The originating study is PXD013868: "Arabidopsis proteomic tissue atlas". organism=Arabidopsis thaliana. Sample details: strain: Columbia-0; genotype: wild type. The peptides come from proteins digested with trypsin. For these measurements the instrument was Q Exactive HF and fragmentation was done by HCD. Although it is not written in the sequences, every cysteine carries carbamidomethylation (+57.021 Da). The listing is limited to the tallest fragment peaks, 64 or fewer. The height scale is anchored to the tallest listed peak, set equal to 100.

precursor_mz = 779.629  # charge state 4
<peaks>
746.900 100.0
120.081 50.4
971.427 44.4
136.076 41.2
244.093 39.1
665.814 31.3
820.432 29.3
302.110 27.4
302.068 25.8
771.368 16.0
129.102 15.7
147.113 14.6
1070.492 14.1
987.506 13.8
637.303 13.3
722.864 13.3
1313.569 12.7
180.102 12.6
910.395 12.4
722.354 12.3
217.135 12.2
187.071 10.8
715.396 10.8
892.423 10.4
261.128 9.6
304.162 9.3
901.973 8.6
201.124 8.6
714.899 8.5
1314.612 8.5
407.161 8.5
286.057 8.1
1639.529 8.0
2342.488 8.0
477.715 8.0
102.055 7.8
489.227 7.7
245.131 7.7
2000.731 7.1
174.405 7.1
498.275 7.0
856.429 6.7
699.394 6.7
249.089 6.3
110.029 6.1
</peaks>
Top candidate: GSFGHLGEDAVDQYFPPTVLINVNHNM[+15.9949]K
How sure: 0.60
Neutral mass: 3114.487 Da
Peak labels: 102.06: imm. E | 120.08: imm. F | 129.10: y1-H2O | 136.08: imm. Y | 147.11: y1 | 187.07: internal-GE | 201.12: internal-TV | 217.14: internal-FP-CO | 244.09: internal-DQ | 245.13: internal-FP | 498.28: y13^3+ | 714.90: y13-CH4SO^2+ | 715.40: y13-CH4SO^2+ isotope | 746.90: y13^2+ | 820.43: y14^2+ | 901.97: y15^2+ | 971.43: b10 | 1070.49: b11 | 1313.57: b13